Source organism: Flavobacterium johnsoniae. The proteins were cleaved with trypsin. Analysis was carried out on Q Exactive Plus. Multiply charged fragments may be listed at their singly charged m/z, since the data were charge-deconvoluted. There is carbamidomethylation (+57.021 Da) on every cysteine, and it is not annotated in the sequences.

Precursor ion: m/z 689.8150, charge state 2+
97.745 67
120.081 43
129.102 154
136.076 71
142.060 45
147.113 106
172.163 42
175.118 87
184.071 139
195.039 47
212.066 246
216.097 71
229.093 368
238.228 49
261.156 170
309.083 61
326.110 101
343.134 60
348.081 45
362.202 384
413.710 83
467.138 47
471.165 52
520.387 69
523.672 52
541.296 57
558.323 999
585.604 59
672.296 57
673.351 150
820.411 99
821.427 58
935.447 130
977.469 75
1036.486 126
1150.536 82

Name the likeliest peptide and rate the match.
  NNNTDFDPVTNK - confident, 99%

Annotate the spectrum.
558.32 [y5] | 362.20 [y3] | 229.09 [b2] | 212.07 [b2-NH3] | 261.16 [y2] | 129.10 [y1-H2O] | 673.35 [y6] | 935.45 [y8] | 1036.49 [y9] | 147.11 [y1] | 326.11 [b3-NH3] | 820.41 [y7] | 1150.54 [y10] | 216.10 [int(NT)] | 343.13 [b3] | 541.30 [y5-NH3] | 120.08 [imm(F)]

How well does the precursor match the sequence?
The theoretical m/z is 689.8153, which gives an error of -0.5 ppm.

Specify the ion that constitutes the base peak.
The identity of the m/z 558.323 peak is y5: the last 5 residues (PVTNK), charge 1+.

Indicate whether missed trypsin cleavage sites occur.
None were missed.